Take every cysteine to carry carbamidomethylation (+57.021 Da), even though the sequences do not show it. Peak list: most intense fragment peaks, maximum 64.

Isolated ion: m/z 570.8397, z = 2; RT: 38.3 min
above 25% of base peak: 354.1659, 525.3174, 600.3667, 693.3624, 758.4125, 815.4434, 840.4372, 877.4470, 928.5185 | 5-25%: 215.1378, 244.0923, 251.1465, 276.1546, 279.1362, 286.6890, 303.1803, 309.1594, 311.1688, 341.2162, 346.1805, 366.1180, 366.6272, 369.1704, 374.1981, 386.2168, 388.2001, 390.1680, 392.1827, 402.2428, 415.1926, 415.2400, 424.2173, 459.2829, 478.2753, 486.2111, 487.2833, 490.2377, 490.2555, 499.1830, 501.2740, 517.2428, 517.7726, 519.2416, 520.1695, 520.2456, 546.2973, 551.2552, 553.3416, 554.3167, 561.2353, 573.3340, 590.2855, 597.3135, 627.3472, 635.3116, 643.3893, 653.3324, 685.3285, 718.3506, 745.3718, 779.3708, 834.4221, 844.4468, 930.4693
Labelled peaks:
mz,ion
303.1803,y2+
341.2162,int QIV
402.2428,y3+
643.3893,y5+
758.4125,y6+
815.4434,y7+
928.5185,y8+
Matches:
1) VLIGDQIVQR	near certain, 99%
Precursor error: -1.2 ppm | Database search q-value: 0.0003 | Observed mass: 1139.665 Da | Order not shown by the fragments: V1-L2, Q6-I7, Q9-R10

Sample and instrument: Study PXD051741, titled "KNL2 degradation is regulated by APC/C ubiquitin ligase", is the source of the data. The sample material stems from Arabidopsis thaliana. Recorded for this sample: extract: IgG bead affinity purification, in-gel tryptic digest. The peptides result from digestion with trypsin. Source instrument: maXis.